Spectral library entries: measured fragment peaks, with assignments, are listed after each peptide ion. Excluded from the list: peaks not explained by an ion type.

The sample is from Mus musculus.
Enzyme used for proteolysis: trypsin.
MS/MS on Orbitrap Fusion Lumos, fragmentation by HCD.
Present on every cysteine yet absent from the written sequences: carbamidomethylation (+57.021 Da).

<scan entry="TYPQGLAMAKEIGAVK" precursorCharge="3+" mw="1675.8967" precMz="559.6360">
<Mz>147.112 237.123 246.181 374.239 487.323 616.366 706.899 744.461 815.497</Mz>
<relInt>58 100 47 63 54 61 62 47 55</relInt>
<assignment>"y1" "a2" "y2" "y4" "y5" "y6" "y14++" "y7" "y8"</assignment>
</scan>
Confidence in the match: almost certain